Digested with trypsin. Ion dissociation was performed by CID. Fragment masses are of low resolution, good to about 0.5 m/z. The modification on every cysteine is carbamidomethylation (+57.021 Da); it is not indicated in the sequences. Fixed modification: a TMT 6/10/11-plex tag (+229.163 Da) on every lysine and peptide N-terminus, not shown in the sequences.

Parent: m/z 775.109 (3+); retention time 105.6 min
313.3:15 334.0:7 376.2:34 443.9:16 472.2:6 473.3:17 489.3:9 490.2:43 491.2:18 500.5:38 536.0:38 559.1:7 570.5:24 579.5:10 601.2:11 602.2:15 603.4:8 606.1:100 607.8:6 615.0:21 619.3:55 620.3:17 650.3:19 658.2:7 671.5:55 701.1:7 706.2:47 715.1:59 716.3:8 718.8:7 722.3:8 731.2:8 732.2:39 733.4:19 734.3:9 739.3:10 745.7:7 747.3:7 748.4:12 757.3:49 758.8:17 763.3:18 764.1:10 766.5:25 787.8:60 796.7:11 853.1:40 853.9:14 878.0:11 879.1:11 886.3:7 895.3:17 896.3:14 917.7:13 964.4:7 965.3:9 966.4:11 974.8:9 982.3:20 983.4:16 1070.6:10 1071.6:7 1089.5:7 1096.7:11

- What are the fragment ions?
  - y1 +K, 376.2
- y2 +N, 490.2
- y3 +E, 619.3
- y4 +L, 732.2
- y5 +Y, 895.3
- b3 +MVV, 559.1
- b6 +AQQ, 886.3
- b8 +LA, 1070.6
- b8++, 536.0
- b9++ +S, 579.5
- b10++ +A, 615.0
- b11++ +L, 671.5
- b12++ +S, 715.1
- b13++ +Y, 796.7
- b14++ +L, 853.1
- b15++ +E, 917.7
- b16++ +N, 974.8
- y2-H2O, 472.2
- y2-NH3, 473.3
- y3-H2O, 601.2
- y6-H2O, 964.4
- b9-H2O++, 570.5
- b10-H2O++, 606.1
- y3-NH3 or a4, 602.2
- y6 or y16++, 982.3
- y2 13C, 491.2
- y3 13C, 620.3
- y4 13C, 733.4
- b8 13C, 1071.6

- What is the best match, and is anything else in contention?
  MVVAQQLASALSYLENK, probability 99%

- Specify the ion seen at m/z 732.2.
  The identity of the m/z 732.2 peak is y4: the last 4 residues (LENK), charge 1+.

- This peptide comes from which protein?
  Non-receptor tyrosine-protein kinase TYK2 (TYK2, P29597), residues 712 to 728.